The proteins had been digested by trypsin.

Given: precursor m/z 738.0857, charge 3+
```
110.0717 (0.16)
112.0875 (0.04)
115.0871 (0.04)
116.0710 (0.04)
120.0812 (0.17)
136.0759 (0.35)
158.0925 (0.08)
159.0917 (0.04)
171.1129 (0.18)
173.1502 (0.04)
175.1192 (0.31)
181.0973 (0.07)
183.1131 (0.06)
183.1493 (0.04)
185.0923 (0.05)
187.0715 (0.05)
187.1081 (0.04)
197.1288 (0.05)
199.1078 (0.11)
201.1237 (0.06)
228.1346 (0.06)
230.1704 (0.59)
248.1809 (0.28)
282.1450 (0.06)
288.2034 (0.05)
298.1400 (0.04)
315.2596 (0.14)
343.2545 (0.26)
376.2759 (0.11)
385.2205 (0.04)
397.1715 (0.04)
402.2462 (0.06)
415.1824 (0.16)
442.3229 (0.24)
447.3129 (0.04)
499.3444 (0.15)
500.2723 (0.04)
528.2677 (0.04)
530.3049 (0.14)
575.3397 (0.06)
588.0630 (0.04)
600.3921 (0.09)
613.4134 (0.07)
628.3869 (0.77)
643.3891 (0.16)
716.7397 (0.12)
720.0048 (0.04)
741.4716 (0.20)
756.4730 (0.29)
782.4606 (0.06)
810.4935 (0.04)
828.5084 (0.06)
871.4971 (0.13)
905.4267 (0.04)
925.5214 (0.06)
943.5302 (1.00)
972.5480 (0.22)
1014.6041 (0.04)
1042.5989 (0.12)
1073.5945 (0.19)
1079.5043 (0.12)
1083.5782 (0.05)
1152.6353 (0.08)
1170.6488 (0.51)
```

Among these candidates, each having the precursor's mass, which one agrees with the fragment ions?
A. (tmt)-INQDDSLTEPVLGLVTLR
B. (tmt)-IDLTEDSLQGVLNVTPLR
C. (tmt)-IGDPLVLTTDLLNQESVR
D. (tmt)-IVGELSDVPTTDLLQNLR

The answer is D. Matched fragment ions of the b and y series: 3 for A, 3 for B, 2 for C and 18 for D.

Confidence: confident, 99%
Peak annotations: {"175.12": "y1", "288.20": "y2", "402.25": "y3", "530.30": "y4", "643.39": "y5", "756.47": "y6", "871.50": "y7", "972.55": "y8", "1073.59": "y9", "1170.65": "y10", "343.25": "b1", "442.32": "b2", "499.34": "b3", "628.39": "b4", "741.47": "b5", "828.51": "b6", "943.53": "b7", "1042.60": "b8", "158.09": "y1-NH3", "385.22": "y3-NH3", "1152.64": "y10-H2O", "810.49": "b6-H2O", "925.52": "b7-H2O", "315.26": "a1", "600.39": "a4", "1014.60": "a8", "171.11": "internal-PT-CO", "181.10": "internal-PT-H2O", "183.11": "internal-LS-H2O", "187.07": "internal-GE", "197.13": "internal-VP", "199.11": "internal-PT", "201.12": "internal-LS", "228.13": "internal-NL", "415.18": "internal-PTTD", "528.27": "internal-PTTDL", "112.09": "R-NH3 immonium", "230.17": "cleaved tag"}